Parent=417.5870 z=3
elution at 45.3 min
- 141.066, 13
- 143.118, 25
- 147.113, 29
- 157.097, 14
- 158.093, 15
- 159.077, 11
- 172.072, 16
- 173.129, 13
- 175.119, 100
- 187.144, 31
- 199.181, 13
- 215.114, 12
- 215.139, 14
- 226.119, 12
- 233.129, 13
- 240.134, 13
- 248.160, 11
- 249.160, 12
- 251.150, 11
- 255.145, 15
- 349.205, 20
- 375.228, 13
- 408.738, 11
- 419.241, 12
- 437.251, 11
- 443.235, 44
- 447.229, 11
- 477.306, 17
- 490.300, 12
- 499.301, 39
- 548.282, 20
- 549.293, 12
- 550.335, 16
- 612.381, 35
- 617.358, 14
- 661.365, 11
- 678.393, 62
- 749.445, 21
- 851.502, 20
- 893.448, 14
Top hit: TGLKNFLKTTK, probability 99%
Chemical formula: C57H99N15O16
Monoisotopic mass: 1249.7394 Da
Mass error: -0.2 ppm
Bond coverage: 8 of 10
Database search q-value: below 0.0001
Stretches of unproven order: T1-G2, N5-F6
Fragment assignments:
- b2-H2O, 141.066
- y1, 147.113
- b2, 159.077
- y2, 248.160
- y3, 349.205
- y4, 477.306
- y8²⁺, 490.300
- b6, 661.365
- y7, 851.502
Likely also present: GGGAPYHLGVAPR (3+, m/z 417.89): b3 172.072, y1 175.119, y5 499.301, y6 612.381, y7 749.445

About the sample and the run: Taxonomy: Equus caballus. Proteolytic enzyme: trypsin. The method of fragmentation was HCD.